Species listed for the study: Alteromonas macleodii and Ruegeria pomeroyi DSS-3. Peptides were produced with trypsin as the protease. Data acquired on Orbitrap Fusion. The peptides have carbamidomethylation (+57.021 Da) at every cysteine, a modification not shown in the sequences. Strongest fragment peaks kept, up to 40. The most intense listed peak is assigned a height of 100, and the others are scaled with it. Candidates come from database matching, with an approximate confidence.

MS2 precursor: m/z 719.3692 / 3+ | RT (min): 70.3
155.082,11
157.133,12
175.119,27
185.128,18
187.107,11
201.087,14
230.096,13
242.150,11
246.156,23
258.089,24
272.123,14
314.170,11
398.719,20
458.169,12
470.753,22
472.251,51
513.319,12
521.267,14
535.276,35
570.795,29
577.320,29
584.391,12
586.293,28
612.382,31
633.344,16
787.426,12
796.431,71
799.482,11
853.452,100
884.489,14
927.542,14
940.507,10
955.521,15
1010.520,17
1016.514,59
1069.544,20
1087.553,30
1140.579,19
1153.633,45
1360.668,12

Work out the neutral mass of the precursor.
2155.086 Da = 3 × (m/z − 1.00728).

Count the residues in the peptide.
19 residues long.

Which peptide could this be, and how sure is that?
KRVEVPCAEAYGPLNPEAR, high, 99%

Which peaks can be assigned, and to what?
int. GP = 155.082; y1 = 175.119; int. AE = 201.087; int. PC-CO = 230.096; y2 = 246.156; int. PC = 258.089; int. AEA = 272.123; y7++ = 398.719; int. PCAE = 458.169; b8++ = 470.753; y4 = 472.251; b4 = 513.319; b9++ = 535.276; b10++ = 570.795; y5 = 586.293; b5 = 612.382; y7 = 796.431; y8 = 853.452; b8 = 940.507; y9 = 1016.514; b9 = 1069.544; y10 = 1087.553; b10 = 1140.579; b12 = 1360.668
Likely co-fragmented peptide: IAEAQAGLSYPEGAGSAIRKPA, charge 3, m/z 719.71; its peaks: b2 = 185.128; y2 = 187.107; b3 = 314.170; y5 = 584.391; y8 = 799.482; y10 = 927.542; y12 = 1153.633